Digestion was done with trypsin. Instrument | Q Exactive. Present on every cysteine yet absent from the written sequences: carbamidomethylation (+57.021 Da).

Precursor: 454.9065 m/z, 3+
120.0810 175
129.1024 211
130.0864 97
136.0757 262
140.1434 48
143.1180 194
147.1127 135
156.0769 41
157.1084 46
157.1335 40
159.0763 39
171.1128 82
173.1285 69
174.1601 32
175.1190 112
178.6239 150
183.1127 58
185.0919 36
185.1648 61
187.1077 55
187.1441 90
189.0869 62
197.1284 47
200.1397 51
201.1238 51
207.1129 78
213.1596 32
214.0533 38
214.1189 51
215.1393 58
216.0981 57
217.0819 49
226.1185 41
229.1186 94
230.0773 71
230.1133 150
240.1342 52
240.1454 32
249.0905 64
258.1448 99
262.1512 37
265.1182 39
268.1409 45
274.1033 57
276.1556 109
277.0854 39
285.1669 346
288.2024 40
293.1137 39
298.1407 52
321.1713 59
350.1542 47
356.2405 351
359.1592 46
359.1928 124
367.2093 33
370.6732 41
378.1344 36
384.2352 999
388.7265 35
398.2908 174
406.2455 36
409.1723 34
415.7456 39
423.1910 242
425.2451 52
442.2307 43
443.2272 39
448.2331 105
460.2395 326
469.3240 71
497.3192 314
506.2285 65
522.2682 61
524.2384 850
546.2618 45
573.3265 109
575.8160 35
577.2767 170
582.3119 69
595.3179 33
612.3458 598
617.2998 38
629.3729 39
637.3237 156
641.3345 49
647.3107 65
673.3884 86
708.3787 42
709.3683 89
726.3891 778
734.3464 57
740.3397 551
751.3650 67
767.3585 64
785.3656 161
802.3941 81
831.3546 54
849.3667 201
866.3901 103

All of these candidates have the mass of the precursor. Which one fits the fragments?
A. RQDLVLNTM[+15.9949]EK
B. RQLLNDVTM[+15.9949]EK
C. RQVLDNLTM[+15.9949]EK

Select C (RQVLDNLTM[+15.9949]EK). Matched b and y ion counts: 7 for A, 5 for B and 12 for C.

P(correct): 0.99
Labelled peaks:
129.1024: y1-H2O
130.0864: y1-NH3
147.1127: y1
185.1648: VL-CO internal
187.1441: LT-CO internal
197.1284: LT-H2O internal
201.1238: LD-CO internal
213.1596: VL internal
215.1393: LT internal
229.1186: LD internal
230.0773: DN internal
249.0905: TM[+15.9949] internal
258.1448: y2-H2O
268.1409: b2-NH3
276.1556: y2
277.0854: M[+15.9949]E internal
285.1669: b2
356.2405: a3
359.1928: y3-CH4SO
367.2093: b3-NH3
378.1344: TM[+15.9949]E internal
384.2352: b3
423.1910: y3
442.2307: VLDN internal
460.2395: y4-CH4SO
469.3240: a4
497.3192: b4
506.2285: y4-H2O
524.2384: y4
573.3265: y5-CH4SO
595.3179: b5-NH3
612.3458: b5
637.3237: y5
708.3787: b6-H2O
709.3683: b6-NH3
726.3891: b6
751.3650: y6
802.3941: y7-CH4SO
849.3667: y7-NH3
866.3901: y7